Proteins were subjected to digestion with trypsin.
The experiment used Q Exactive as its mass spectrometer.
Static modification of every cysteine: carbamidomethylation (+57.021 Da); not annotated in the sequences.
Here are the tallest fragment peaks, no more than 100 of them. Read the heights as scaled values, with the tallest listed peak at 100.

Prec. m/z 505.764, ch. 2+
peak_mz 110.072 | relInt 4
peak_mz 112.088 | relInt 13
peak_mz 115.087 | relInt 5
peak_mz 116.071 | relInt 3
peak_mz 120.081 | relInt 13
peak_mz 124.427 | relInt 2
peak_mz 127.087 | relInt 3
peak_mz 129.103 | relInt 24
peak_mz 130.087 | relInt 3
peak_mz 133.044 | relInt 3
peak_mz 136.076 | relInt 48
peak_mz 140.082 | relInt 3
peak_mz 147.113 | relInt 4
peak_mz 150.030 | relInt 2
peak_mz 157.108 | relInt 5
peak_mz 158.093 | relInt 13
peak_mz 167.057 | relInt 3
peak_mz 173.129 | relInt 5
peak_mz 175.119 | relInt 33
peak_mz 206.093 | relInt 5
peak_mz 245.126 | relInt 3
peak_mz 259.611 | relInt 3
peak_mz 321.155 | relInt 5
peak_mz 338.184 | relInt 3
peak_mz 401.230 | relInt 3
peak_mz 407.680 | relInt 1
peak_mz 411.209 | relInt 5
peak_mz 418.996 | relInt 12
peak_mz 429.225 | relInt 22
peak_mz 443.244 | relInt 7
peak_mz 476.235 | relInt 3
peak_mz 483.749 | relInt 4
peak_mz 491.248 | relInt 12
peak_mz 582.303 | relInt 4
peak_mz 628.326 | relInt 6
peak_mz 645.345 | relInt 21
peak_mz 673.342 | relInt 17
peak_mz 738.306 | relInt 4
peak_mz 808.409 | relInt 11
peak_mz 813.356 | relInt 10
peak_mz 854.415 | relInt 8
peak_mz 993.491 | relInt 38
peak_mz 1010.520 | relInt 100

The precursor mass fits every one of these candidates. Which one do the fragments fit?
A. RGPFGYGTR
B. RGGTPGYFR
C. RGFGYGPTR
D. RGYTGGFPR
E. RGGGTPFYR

Choice E, RGGGTPFYR.

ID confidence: firm
Identified fragments:
ion	m/z
imm. R-NH3	112.088
imm. F	120.081
imm. Y	136.076
y1-H2O	157.108
y1-NH3	158.093
y1	175.119
y2-NH3	321.155
y2	338.184
b5-H2O	411.209
b5	429.225
y4	582.303
a7	645.345
b7	673.342
y8	854.415
parent	1010.520